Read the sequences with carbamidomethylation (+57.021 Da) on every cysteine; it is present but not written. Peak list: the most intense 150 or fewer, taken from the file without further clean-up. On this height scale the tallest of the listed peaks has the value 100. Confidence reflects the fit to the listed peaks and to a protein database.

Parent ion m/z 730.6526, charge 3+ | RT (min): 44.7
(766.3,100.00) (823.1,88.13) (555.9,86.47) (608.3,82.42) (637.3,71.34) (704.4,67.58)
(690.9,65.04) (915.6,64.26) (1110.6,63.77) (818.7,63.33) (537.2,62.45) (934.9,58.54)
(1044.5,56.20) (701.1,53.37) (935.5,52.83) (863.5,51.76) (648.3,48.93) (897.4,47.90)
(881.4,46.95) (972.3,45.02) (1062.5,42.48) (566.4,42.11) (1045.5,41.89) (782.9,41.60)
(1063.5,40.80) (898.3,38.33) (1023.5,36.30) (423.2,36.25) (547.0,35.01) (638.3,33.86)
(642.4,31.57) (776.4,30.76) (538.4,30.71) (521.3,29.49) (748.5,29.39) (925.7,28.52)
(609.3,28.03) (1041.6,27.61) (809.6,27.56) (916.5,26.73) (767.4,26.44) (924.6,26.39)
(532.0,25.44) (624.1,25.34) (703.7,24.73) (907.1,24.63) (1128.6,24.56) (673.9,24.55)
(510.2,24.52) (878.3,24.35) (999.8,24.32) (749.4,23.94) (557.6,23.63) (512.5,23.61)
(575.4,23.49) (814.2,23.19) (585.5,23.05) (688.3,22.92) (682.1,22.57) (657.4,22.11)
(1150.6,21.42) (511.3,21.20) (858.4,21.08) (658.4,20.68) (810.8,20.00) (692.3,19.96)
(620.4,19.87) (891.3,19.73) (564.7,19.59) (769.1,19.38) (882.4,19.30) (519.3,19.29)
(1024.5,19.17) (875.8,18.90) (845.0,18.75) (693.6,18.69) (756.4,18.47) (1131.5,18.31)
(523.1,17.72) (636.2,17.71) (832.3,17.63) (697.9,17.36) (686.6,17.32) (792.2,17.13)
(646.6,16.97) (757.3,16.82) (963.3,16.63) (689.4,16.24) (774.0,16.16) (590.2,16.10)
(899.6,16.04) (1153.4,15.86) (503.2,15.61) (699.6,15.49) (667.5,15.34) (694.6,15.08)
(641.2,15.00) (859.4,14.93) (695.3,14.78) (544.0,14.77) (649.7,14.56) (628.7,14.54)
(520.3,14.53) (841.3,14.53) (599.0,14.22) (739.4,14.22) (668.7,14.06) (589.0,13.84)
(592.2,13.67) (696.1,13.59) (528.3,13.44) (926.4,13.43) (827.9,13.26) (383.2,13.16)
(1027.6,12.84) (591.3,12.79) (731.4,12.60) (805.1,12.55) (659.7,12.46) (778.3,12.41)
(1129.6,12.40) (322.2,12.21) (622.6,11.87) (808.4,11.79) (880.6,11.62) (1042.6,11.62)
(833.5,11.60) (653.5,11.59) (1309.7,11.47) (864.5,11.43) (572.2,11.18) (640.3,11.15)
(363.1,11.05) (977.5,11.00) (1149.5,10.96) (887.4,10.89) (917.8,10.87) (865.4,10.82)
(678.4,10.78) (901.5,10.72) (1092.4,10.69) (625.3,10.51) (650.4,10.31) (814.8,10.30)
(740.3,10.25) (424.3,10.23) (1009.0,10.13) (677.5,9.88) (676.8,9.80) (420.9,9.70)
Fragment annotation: y2 322.2, b4-NH3 383.2, y3 423.2, y3 iso1 424.3, b5 528.3, y4 537.2, y10++ 564.7, b11-H2O++ 566.4, b11++ 575.4, y5 608.3, y5 iso1 609.3, b6 642.4, y7 766.3, y7 iso1 767.4, b15-H2O++ 782.9, b8 858.4, b8 iso1 859.4, y8 881.4, y8 iso1 882.4, b9-H2O 897.4, y17++ 924.6, b18++ 934.9, b10 1062.5, y10 1128.6, y10 iso1 1129.6, b11 1149.5
Possible sequences:
1. QTLGQNDTGFSCDGTANTFR - high
Modifications: only the fixed ones
Monoisotopic mass: 2188.9444 Da
Mass error: -3.8 ppm
Explained intensity: 23%
Bond coverage: 12 of 19
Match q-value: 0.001
Observed mass: 2188.936 Da
Order taken from the database: Q1-L3, G4-Q5, D7-T8, G9-F10, G14-T15, F19-R20

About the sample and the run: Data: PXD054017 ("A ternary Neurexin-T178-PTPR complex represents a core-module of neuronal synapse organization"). Organisms in this study: Mus musculus and Rattus norvegicus. Experimental condition: material: brain membrane fraction; treatment: affinity purification with anti-CAC1A; method: Orbitrap Elite, CID top10. Protein cleavage by trypsin. Fragmented using CID. Low-resolution MS/MS; allow 0.5 m/z on fragment masses.